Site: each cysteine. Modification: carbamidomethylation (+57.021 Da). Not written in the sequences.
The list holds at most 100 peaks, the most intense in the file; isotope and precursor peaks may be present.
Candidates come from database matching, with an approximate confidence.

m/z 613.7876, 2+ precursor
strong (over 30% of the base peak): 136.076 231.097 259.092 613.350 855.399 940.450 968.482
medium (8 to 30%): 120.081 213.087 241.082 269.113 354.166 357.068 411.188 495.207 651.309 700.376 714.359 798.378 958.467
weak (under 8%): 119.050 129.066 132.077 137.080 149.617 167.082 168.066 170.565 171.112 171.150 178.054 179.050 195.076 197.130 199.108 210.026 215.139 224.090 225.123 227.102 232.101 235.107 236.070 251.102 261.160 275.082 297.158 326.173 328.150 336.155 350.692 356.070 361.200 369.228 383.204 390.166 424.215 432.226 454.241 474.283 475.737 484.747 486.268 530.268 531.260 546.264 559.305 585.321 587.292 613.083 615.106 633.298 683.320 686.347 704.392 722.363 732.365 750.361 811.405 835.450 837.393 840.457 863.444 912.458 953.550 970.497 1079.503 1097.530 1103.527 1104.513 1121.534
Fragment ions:
  269.113 y2 +YS
  495.207 y4 +PE
  651.309 y5 +R
  798.378 y6 +F
  855.399 y7 +G
  968.482 y8 +L
  484.747 y8++
  1097.530 y9 +E
  259.092 b2 +EE
  732.365 b6
  958.467 b8 +PE
  1121.534 b9 +Y
  251.102 y2-H2O
  633.298 y5-H2O
  837.393 y7-H2O
  475.737 y8-H2O++
  1079.503 y9-H2O
  241.082 b2-H2O
  354.166 b3-H2O
  411.188 b4-H2O
  714.359 b6-H2O
  811.405 b7-H2O
  940.450 b8-H2O
  1103.527 b9-H2O
  231.097 a2
  171.112 int LG
  199.108 int PE-CO
  227.102 int PE
  361.200 int GFR
  383.204 int RPE
  390.166 int PEY
  474.283 int LGFR
  530.268 int FRPE
  546.264 int RPEY
  120.081 F immonium
  136.076 Y immonium
  137.080 Y immonium isotope
  232.101 a2 isotope
Assignment: EELGFRPEYS
Est. probability: 99%
Modifications: none
Chemical formula: C55H79N13O19
Calculated mass: 1225.5615 Da
Error: -0.7 ppm
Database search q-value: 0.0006
Source protein: Poly [ADP-ribose] polymerase 1 (PARP1, P09874)
Protein positions: 168-177
Peptide ends: one end was not made by the enzyme
Stretches of unproven order: P7-E8

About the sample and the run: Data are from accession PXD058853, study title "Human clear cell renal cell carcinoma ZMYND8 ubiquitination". Sample species: Homo sapiens. The sample: strain: HEK293T; material: cell lysate immunoprecipitate; genotype: overexpression of tagged ZMYND8, ubiquitin and SPOP. Protein digestion was performed with trypsin. The instrument was LTQ Orbitrap Elite. Where isotope peaks gave a fragment's charge, it was converted to its singly charged m/z.